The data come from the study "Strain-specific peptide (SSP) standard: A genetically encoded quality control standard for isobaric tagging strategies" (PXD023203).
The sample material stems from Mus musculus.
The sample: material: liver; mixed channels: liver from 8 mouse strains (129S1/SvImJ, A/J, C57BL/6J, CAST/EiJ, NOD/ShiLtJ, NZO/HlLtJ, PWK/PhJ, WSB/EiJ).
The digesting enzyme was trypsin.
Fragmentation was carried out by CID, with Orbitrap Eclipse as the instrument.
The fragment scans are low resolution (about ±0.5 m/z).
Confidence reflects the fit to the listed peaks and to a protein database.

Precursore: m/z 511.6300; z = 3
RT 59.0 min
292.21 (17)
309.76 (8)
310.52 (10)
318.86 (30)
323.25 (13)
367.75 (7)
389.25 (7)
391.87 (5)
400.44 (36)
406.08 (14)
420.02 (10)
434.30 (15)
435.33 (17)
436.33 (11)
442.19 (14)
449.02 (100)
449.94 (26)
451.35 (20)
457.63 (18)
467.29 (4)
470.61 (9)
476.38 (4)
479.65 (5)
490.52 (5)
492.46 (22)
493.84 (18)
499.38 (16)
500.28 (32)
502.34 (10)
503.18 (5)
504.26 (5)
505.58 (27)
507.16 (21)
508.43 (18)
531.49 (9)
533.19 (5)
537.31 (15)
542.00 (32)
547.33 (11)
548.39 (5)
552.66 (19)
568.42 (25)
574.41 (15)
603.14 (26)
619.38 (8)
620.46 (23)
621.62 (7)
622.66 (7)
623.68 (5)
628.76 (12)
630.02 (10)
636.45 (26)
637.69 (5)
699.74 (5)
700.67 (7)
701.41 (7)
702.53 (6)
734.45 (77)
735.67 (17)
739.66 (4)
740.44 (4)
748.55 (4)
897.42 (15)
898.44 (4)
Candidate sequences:
  [TMTpro]-MALNYQGK[TMTpro]: 99%
Modifications: a TMTpro tag on the N-terminus and a TMTpro tag on K8
Chemical formula: C56[13C]14H115N13[15N]4O18S
Calculated monoisotopic mass: 1531.8678 Da
Precursor error: +0.3 ppm
Cleavages seen: 5 of 7
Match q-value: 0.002
Peaks accounted for:
292.21 (17) ?
309.76 (8) ?
310.52 (10) ?
318.86 (30) y3 2+
323.25 (13) ?
367.75 (7) b4 2+
389.25 (7) ?
391.87 (5) ?
400.44 (36) y4 2+
406.08 (14) ?
420.02 (10) ?
434.30 (15) y1-NH3
435.33 (17) ?
436.33 (11) ?
442.19 (14) ?
449.02 (100) b5 2+ or y5-NH3 2+
449.94 (26) ?
451.35 (20) y1
457.63 (18) y5 2+
467.29 (4) ?
470.61 (9) ?
476.38 (4) ?
479.65 (5) ?
490.52 (5) ?
492.46 (22) ?
493.84 (18) ?
499.38 (16) ?
500.28 (32) ?
502.34 (10) ?
503.18 (5) ?
504.26 (5) ?
505.58 (27) ?
507.16 (21) ?
508.43 (18) y2
531.49 (9) ?
533.19 (5) ?
537.31 (15) ?
542.00 (32) b7 2+
547.33 (11) ?
548.39 (5) ?
552.66 (19) ?
568.42 (25) ?
574.41 (15) ?
603.14 (26) ?
619.38 (8) y3-NH3
620.46 (23) b3
621.62 (7) b3 isotope
622.66 (7) ?
623.68 (5) ?
628.76 (12) ?
630.02 (10) ?
636.45 (26) y3
637.69 (5) ?
699.74 (5) ?
700.67 (7) ?
701.41 (7) ?
702.53 (6) ?
734.45 (77) b4
735.67 (17) ?
739.66 (4) ?
740.44 (4) ?
748.55 (4) ?
897.42 (15) b5
898.44 (4) b5 isotope